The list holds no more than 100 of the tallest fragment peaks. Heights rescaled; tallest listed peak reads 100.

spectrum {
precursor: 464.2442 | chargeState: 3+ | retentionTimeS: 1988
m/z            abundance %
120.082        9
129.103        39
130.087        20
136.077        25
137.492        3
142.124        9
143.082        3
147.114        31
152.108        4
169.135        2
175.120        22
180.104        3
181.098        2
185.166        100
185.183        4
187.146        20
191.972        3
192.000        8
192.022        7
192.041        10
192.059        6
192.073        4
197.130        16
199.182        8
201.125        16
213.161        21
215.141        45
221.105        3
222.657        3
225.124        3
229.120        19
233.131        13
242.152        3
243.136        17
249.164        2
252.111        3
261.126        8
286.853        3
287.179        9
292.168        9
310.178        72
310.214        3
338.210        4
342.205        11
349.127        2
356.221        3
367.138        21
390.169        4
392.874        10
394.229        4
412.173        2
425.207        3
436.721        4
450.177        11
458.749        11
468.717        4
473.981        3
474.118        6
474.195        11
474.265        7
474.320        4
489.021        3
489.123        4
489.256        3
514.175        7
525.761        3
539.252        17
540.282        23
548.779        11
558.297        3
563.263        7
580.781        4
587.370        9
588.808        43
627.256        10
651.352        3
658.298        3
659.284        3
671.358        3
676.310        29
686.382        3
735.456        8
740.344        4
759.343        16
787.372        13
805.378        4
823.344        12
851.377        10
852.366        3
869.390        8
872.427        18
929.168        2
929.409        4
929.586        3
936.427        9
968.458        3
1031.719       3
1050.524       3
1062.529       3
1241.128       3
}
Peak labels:
147.11 → y(1) +K
310.18 → y(2) +Y
425.21 → y(3) +D
539.25 → y(4) +N
676.31 → y(5) +H
823.34 → y(6) +M[Oxidation]
412.17 → y(6)^2
936.43 → y(7) +L
468.72 → y(7)^2
213.16 → b(2) +LV
342.21 → b(3) +E
129.10 → y(1)-H2O
130.09 → y(1)-NH3
292.17 → y(2)-H2O
261.13 → y(4)-H2O^2
658.30 → y(5)-H2O
659.28 → y(5)-NH3
759.34 → y(6)-CH4SO
872.43 → y(7)-CH4SO
436.72 → y(7)-CH4SO^2
580.78 → y(9)-H2O^2
185.17 → a(2)
338.21 → ELL-H2O internal
356.22 → ELL internal
367.14 → HND internal
514.18 → M[Oxidation]HND internal
136.08 → imm(Y)
Match: LVELLM[Oxidation]HNDYK
Estimated confidence: 99%
Molecular formula: C62H99N15O19S | Theoretical neutral mass: 1389.6962 Da | Precursor error: +10.4 ppm | Explained intensity: 47% | Order not shown by the fragments: L1-V2

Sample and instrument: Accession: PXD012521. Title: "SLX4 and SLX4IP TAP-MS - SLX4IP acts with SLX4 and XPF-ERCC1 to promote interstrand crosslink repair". This one is from Homo sapiens. The protease used was trypsin. Acquisition details: instrument Q Exactive, fragmentation HCD.